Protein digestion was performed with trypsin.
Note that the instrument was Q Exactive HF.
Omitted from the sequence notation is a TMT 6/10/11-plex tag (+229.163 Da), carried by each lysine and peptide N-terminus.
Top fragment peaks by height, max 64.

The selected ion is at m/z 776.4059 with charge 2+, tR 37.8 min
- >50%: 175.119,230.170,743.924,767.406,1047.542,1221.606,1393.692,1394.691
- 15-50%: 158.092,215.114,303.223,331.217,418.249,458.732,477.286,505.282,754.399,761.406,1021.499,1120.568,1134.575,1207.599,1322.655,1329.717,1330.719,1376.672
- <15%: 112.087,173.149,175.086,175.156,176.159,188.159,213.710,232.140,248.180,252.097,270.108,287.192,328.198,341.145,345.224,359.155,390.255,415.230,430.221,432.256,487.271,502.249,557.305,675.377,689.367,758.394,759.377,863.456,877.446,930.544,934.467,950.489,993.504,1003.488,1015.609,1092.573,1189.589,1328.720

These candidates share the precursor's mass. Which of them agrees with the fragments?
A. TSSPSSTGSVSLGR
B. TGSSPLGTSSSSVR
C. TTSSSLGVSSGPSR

A = TSSPSSTGSVSLGR.

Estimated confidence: very strong
Fragment ions:
y1	175.119
y2	232.140
y3	345.224
y4	432.256
y7	675.377
y9	863.456
y10	950.489
y11	1047.542
y12	1134.575
y13	1221.606
b1	331.217
b2	418.249
b3	505.282
b5	689.367
b7	877.446
b8	934.467
b9	1021.499
b10	1120.568
b11	1207.599
y1-NH3	158.092
y2-NH3	215.114
y3-NH3	328.198
y4-NH3	415.230
b3-H2O	487.271
b6-H2O	758.394
b9-H2O	1003.488
b11-H2O	1189.589
a1	303.223
a2	390.255
a3	477.286
a9	993.504
a10	1092.573
precursor-H2O²⁺	767.406
int(SSPS)	359.155
imm R-NH3	112.087
intact tag	230.170